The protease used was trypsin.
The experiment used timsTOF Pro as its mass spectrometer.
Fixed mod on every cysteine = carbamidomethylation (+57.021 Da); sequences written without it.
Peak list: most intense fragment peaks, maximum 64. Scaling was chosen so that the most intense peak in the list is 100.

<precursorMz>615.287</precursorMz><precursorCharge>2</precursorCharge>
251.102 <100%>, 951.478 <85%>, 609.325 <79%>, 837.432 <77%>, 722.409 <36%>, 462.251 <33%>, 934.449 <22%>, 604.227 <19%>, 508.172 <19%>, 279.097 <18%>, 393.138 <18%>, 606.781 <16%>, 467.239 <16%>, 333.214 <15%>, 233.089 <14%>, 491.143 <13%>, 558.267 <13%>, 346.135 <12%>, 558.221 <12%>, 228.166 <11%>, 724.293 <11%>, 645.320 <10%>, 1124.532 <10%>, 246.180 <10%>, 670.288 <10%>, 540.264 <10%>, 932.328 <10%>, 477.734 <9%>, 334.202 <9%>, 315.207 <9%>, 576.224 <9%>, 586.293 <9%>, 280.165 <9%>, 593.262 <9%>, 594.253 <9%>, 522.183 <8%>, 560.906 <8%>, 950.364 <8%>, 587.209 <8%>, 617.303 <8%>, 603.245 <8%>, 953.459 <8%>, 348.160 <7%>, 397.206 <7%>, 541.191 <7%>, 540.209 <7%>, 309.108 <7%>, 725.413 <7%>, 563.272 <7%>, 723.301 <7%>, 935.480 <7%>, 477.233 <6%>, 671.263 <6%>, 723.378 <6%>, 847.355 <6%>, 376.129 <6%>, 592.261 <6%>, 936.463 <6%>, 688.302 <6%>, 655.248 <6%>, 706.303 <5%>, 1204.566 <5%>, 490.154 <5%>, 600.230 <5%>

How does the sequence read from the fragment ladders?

The 2+ precursor ion, m/z 615.287, has neutral mass 1228.559 Da.

For the y series, read from the C-terminus and start from water plus a proton (19.018):
y2 246.180: +227.162 = perhaps K + V (order unknown)
y3 333.214: +87.034 = S
y4 462.251: +129.037 = E
y5 609.325: +147.074 = F
y6 722.409: +113.084 = L/I
y7 837.432: +115.023 = D
y8 951.478: +114.046 = N
Spacing between the final y ion and MH+: 278.09 = perhaps D + Y, or M + M(+15.99) (order unknown)

b series, read from the N-terminus, beginning at a proton (1.007):
b2 279.097: +278.090 = perhaps D + Y, or F + M, or M + M(+15.99) (order unknown)
b3 393.138: +114.041 = N
b4 508.172: +115.034 = D

Together the steps give <278.090>NDLFES<227.162>, with each open stretch written as its mass. L is written for L/I.

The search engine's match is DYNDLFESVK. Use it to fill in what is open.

DY weighs 278.090, for the gap of 278.090.
VK weighs 227.163, for the gap of 227.162.
The whole peptide comes to 1228.561 Da, against 1228.559 measured.

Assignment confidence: 0.99
Fragment matches: 246.180 (y(2)) | 251.102 (a(2)) | 279.097 (b(2)) | 315.207 (y(3)-H2O) | 333.214 (y(3)) | 393.138 (b(3)) | 462.251 (y(4)) | 467.239 (y(8)-H2O 2+) | 477.233 (internal LFES) | 490.154 (b(4)-H2O) | 491.143 (b(4)-NH3) | 508.172 (b(4)) | 603.245 (b(5)-H2O) | 604.227 (b(5)-NH3) | 606.781 (precursor-NH3 2+) | 609.325 (y(5)) | 722.409 (y(6)) | 837.432 (y(7)) | 934.449 (y(8)-NH3) | 951.478 (y(8))